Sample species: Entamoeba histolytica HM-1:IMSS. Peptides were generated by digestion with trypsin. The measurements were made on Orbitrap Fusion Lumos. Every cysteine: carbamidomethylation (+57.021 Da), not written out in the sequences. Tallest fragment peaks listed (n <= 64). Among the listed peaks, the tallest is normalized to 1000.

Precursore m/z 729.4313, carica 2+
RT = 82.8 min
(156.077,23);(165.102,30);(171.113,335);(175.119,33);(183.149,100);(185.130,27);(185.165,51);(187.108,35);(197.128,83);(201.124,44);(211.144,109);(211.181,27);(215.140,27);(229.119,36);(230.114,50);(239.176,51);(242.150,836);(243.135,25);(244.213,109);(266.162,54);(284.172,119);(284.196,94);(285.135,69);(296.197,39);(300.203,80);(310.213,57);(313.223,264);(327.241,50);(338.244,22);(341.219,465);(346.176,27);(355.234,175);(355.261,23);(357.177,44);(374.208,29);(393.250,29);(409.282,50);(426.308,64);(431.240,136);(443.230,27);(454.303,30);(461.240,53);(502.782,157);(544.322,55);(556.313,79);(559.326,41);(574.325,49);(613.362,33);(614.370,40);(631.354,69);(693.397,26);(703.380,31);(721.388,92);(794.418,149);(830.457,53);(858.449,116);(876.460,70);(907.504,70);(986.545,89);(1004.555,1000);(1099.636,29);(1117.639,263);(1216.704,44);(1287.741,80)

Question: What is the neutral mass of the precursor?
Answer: That works out to 1456.848 Da: (m/z − 1.00728) × 2.

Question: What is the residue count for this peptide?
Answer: Its length is 13 residues.

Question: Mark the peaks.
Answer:
- y2, 284.17
- y3, 431.24
- y4, 544.32
- y5, 631.35
- y6, 794.42
- y7, 907.50
- y8, 1004.56
- y8^2, 502.78
- y9, 1117.64
- y9^2, 559.33
- y10, 1216.70
- y11, 1287.74
- b2, 171.11
- b3, 242.15
- b4, 341.22
- b5, 454.30
- y2-H2O, 266.16
- y8-H2O, 986.55
- y9-H2O, 1099.64
- a4, 313.22
- a5, 426.31
- int(LP-CO), 183.15
- int(IA), 185.13
- int(SI), 201.12
- int(LP), 211.14
- int(IAV), 284.20
- int(FH), 285.14
- int(VLP), 310.21
- int(PLY), 374.21
- int(PLYS), 461.24
- int(PLYSI), 574.33
- int(PLYSIF), 721.39

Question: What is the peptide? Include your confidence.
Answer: GIAVLPLYSIFHK
Confidence: confident, 99%
Runners-up: none in contention

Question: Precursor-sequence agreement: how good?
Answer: Error in ppm: +2.6 (calculated m/z 729.4294).

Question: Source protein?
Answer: Uncharacterized protein (EHI_069560, C4LWP4), residues 182 to 194.

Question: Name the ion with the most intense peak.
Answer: The m/z 1004.555 peak is y8, meaning the last 8 residues (PLYSIFHK), charge 1+.